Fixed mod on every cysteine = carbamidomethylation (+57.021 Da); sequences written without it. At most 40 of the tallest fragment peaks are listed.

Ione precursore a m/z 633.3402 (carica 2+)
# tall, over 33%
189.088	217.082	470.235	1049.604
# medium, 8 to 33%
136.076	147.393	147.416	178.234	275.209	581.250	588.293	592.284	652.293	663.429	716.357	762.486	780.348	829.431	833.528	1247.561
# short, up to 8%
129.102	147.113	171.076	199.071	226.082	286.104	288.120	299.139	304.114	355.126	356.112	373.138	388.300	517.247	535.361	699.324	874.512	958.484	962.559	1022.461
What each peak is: [(147.113, "y1 +K"), (275.209, "y2 +K"), (535.361, "y4 +FI"), (663.429, "y5 +Q"), (762.486, "y6 +V"), (833.528, "y7 +A"), (962.559, "y8 +E"), (1049.604, "y9 +S"), (217.082, "b2 +SE"), (304.114, "b3 +S"), (129.102, "y1-H2O"), (199.071, "b2-H2O"), (286.104, "b3-H2O"), (189.088, "a2"), (288.120, "internal SEA")]
Best candidate: SESEAVQFIKK
Reliability: 99%
PTMs: none | Theoretical neutral mass: 1264.6663 Da | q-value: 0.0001 | Organism: Trichoplusia ni

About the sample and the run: The study's record names Spodoptera frugiperda and Trichoplusia ni. The sample: strain: High Five; material: cells; extract: tryptic peptides, high pH reversed-phase prefractionated; method: MaxQuant Andromeda peak list, HCD FTMS. Protease for the digest: trypsin. The software merged each recognised isotope cluster into one peak at charge 1.